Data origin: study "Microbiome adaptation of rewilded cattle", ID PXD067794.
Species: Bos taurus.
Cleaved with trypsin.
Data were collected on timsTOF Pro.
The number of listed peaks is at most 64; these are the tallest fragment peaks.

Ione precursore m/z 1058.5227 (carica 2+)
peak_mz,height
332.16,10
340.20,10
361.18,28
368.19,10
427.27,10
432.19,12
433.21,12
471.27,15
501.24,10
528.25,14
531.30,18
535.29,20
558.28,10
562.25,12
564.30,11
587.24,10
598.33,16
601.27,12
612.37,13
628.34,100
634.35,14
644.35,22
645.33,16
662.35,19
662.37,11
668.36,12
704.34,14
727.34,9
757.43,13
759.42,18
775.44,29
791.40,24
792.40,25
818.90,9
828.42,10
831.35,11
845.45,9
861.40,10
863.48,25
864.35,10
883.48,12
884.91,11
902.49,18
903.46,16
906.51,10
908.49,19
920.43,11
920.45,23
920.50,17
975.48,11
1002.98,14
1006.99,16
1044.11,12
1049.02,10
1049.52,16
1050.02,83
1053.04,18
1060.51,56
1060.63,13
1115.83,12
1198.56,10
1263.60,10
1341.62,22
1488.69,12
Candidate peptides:
#1 LYANTVLSGGTTM(ox)YPGIADR	85%
#2 anything else	15%
Modified residues: oxidation on M13
Formula: C92H146N24O31S
Monoisotopic mass: 2115.0307 Da
Error: +0.1 ppm
Explained intensity: 45%
Bond coverage: 6 of 19
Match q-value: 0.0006
Precursor neutral mass: 2115.031 Da
Peptide ends: one end was not made by the enzyme
Peak annotations: 361.18 is y(3); 628.34 is y(6); 791.40 is y(7); 1341.62 is y(13); 920.45 is y(18)^2; 662.35 is b(6); 775.44 is b(7); 1488.69 is b(14); 920.43 is y(8)-18; 975.48 is y(9)-64; 818.90 is y(16)-18^2; 644.35 is b(6)-18; 645.33 is b(6)-17; 757.43 is b(7)-18; 845.45 is b(8)-17; 1060.51 is b(11)-17; 1049.52 is parent-18^2; 1050.02 is parent-17^2